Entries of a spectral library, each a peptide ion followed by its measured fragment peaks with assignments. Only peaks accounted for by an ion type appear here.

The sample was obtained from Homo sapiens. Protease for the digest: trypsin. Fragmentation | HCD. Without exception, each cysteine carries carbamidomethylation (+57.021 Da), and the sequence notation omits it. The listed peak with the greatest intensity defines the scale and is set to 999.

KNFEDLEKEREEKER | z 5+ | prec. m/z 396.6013
> mz[120.081] = 503 (immonium F)
> mz[175.118] = 182 (y_1)
> mz[201.123] = 354 (int. DL-CO)
> mz[226.118] = 215 (b_2-NH3)
> mz[229.117] = 73 (int. DL)
> mz[243.143] = 77 (b_2)
> mz[272.148] = 152 (y_4-H2O++)
> mz[281.151] = 81 (y_4++)
> mz[304.160] = 123 (y_2)
> mz[368.529] = 108 (y_8+++)
> mz[372.202] = 135 (b_3-H2O)
> mz[373.185] = 270 (b_3-NH3)
> mz[390.211] = 298 (b_3)
> mz[392.998] = 92 (precursor-H2O^5)
> mz[393.196] = 306 (precursor-NH3^5)
> mz[393.396] = 290 (precursor-NH3^5 13C)
> mz[393.597] = 166 (precursor-NH3^5 13C2)
> mz[411.545] = 228 (y_9+++)
> mz[423.722] = 104 (y_6++)
> mz[449.239] = 461 (y_10+++)
> mz[487.582] = 999 (y_11+++)
> mz[502.230] = 90 (b_4-NH3)
> mz[530.594] = 163 (y_12+++)
> mz[552.293] = 491 (y_8++)
> mz[607.807] = 77 (y_9-H2O++)
> mz[608.308] = 100 (y_9-H2O++ 13C)
> mz[616.813] = 545 (y_9++)
> mz[634.281] = 192 (b_5)
> mz[673.346] = 85 (y_10++)
Certainty: 99%

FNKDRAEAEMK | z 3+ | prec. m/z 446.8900
> mz[120.082] = 999 (immonium F)
> mz[129.104] = 232 (y_1-H2O)
> mz[130.088] = 155 (y_1-NH3)
> mz[147.115] = 200 (y_1)
> mz[201.089] = 20 (int. AE)
> mz[234.127] = 36 (a_2)
> mz[243.146] = 18 (int. NK)
> mz[245.096] = 77 (b_2-NH3)
> mz[260.145] = 32 (y_2-H2O)
> mz[262.121] = 71 (b_2)
> mz[278.157] = 323 (y_2)
> mz[417.715] = 20 (y_7++)
> mz[441.219] = 16 (precursor-NH3+++)
> mz[466.737] = 36 (b_8++)
> mz[475.230] = 59 (y_8++)
> mz[478.241] = 43 (y_4)
> mz[522.746] = 21 (b_9-NH3++)
> mz[530.268] = 23 (y_9-H2O++)
> mz[531.263] = 57 (b_9++)
> mz[539.277] = 153 (y_9++)
> mz[587.786] = 51 (y_10-NH3++)
> mz[596.300] = 198 (y_10++)
> mz[678.315] = 18 (y_6)
> mz[834.422] = 11 (y_7)
> mz[861.429] = 19 (b_7)
> mz[931.436] = 52 (y_8-H2O)
> mz[949.450] = 26 (y_8)
> mz[1061.512] = 80 (b_9)
Certainty: 99%

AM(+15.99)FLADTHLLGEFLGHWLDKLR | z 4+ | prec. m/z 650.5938
> mz[110.071] = 720 (immonium H)
> mz[120.081] = 797 (immonium F)
> mz[155.081] = 393 (b_2-CH4SO)
> mz[159.091] = 102 (immonium W)
> mz[175.118] = 287 (y_1)
> mz[195.088] = 169 (int. GH)
> mz[219.080] = 904 (b_2)
> mz[233.165] = 613 (int. FL-CO)
> mz[239.114] = 321 (int. TH)
> mz[251.150] = 84 (int. HL)
> mz[261.159] = 415 (int. FL)
> mz[302.150] = 89 (b_3-CH4SO)
> mz[352.198] = 184 (int. THL)
> mz[366.148] = 328 (b_3)
> mz[416.298] = 752 (y_3)
> mz[425.176] = 170 (int. ADTH)
> mz[447.222] = 181 (int. FLAD)
> mz[484.276] = 330 (y_7++)
> mz[512.785] = 97 (y_8++)
> mz[531.326] = 274 (y_4)
> mz[612.009] = 274 (y_15+++)
> mz[642.862] = 246 (y_10++)
> mz[644.408] = 515 (y_5)
> mz[645.690] = 243 (y_16+++)
> mz[646.026] = 447 (y_16+++ 13C)
> mz[707.713] = 339 (y_18+++)
> mz[708.044] = 711 (y_18+++ 13C)
> mz[735.898] = 549 (y_12++)
> mz[736.401] = 564 (y_12++ 13C)
> mz[745.402] = 353 (y_19+++)
> mz[745.741] = 579 (y_19+++ 13C)
> mz[792.436] = 827 (y_13++)
> mz[794.433] = 584 (y_20+++)
> mz[794.763] = 999 (y_20+++ 13C)
> mz[830.488] = 925 (y_6)
> mz[848.980] = 504 (y_14++)
> mz[849.479] = 680 (y_14++ 13C)
> mz[917.517] = 310 (y_15++)
> mz[967.542] = 249 (y_7)
> mz[1024.569] = 615 (y_8)
> mz[1025.559] = 427 (y_17++)
> mz[1061.060] = 408 (y_18++)
> mz[1061.563] = 652 (y_18++ 13C)
Certainty: 99%

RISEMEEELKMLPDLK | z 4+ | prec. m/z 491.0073
> mz[102.056] = 373 (immonium E)
> mz[104.053] = 551 (immonium M)
> mz[129.102] = 510 (y_1-H2O)
> mz[130.086] = 103 (y_1-NH3)
> mz[147.113] = 209 (y_1)
> mz[173.129] = 237 (int. IS-CO)
> mz[201.124] = 71 (int. IS)
> mz[213.087] = 143 (int. PD)
> mz[231.097] = 23 (int. EE-CO)
> mz[236.641] = 72 (y_4++)
> mz[241.082] = 70 (int. EE-H2O)
> mz[259.092] = 91 (int. EE)
> mz[260.197] = 603 (y_2)
> mz[261.091] = 39 (int. EM)
> mz[270.193] = 181 (b_2)
> mz[326.171] = 78 (int. LPD)
> mz[339.213] = 145 (b_3-H2O)
> mz[357.224] = 220 (b_3)
> mz[370.124] = 44 (int. EEE-H2O)
> mz[375.223] = 49 (y_3)
> mz[388.134] = 48 (int. EEE)
> mz[458.270] = 196 (a_4)
> mz[468.253] = 25 (b_4-H2O)
> mz[472.277] = 392 (y_4)
> mz[486.267] = 999 (b_4)
> mz[534.806] = 52 (y_9-H2O++)
> mz[543.816] = 50 (y_9++)
> mz[585.370] = 87 (y_5)
> mz[589.309] = 39 (a_5)
> mz[599.334] = 104 (y_10-H2O++)
> mz[608.338] = 145 (y_10++)
> mz[617.307] = 247 (b_5)
> mz[663.854] = 177 (y_11-H2O++)
> mz[672.856] = 283 (y_11++)
> mz[679.822] = 93 (b_11-H2O++)
> mz[688.826] = 64 (b_11++)
> mz[716.403] = 153 (y_6)
> mz[738.379] = 112 (y_12++)
> mz[746.352] = 67 (b_6)
> mz[844.501] = 76 (y_7)
> mz[1004.425] = 60 (b_8)
> mz[1117.513] = 68 (b_9)
Certainty: 99%

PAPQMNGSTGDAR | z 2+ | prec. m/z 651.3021
> mz[141.102] = 272 (a_2)
> mz[169.097] = 231 (b_2)
> mz[175.119] = 89 (y_1)
> mz[198.124] = 166 (int. PQ-CO)
> mz[226.119] = 819 (int. PQ)
> mz[246.156] = 883 (y_2)
> mz[357.159] = 138 (int. PQM)
> mz[394.208] = 32 (b_4)
> mz[418.203] = 40 (y_4)
> mz[509.722] = 162 (y_10-H2O++)
> mz[518.728] = 40 (y_10++)
> mz[519.251] = 34 (y_5)
> mz[558.248] = 27 (y_11-H2O++)
> mz[558.741] = 247 (y_11-NH3++)
> mz[567.254] = 999 (y_11++)
> mz[602.773] = 86 (y_12++)
> mz[606.284] = 74 (y_6)
> mz[642.785] = 23 (precursor-NH3++)
> mz[663.307] = 214 (y_7)
> mz[777.349] = 457 (y_8)
> mz[891.362] = 44 (y_9-NH3)
> mz[908.390] = 848 (y_9)
> mz[1019.421] = 126 (y_10-NH3)
> mz[1036.449] = 171 (y_10)
> mz[1133.501] = 355 (y_11)
> mz[1204.535] = 41 (y_12)
Certainty: 99%